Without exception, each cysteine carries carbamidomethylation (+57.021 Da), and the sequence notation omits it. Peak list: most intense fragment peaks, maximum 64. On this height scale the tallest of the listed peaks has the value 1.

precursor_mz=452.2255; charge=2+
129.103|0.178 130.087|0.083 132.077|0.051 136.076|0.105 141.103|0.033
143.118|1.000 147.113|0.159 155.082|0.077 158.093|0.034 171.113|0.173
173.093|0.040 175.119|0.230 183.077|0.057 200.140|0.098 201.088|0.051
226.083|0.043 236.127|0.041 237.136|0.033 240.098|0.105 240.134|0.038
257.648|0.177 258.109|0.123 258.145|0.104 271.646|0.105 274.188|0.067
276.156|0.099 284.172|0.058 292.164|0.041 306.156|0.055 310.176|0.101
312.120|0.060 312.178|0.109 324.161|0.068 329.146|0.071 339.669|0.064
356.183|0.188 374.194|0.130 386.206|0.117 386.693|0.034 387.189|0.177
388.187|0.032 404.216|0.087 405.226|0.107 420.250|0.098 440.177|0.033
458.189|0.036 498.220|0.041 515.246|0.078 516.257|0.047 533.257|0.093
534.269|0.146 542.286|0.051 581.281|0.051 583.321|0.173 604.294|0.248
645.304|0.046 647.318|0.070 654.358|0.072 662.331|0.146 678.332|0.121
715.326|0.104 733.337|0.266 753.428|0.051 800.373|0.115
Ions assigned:
ion	m/z
y1 +K	147.113
y2 +E	276.156
y3 +Q	404.216
y4 +E	533.257
y5 +A	604.294
y6 +E	733.337
b2 +GL	171.113
y1-18	129.103
y1-17	130.087
y2-18	258.145
y3-18	386.206
y3-17	387.189
y4-18	515.246
y6-18	715.326
a2	143.118
EA-28 internal	173.093
EA-18 internal	183.077
EA internal	201.088
EQ-18 internal	240.098
EQ internal	258.109
AEQ internal	329.146
EAEQ internal	458.189
Suggested sequence: GLEAEQEK, probability 0.99
PTMs: none
Molecular formula: C37H62N10O16
Calculated mass: 902.4345 Da
Error: +2.1 ppm
Explained intensity: 50%
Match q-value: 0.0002
Observed mass: 902.436 Da
Residues the ladder does not order: G1-L2

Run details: The biological material was derived from Moorella thermoacetica ATCC 39073. Recorded for this sample: strain: ATCC 39073. The digest was prepared with trypsin. How were the spectra acquired? On Orbitrap Fusion Lumos, using HCD.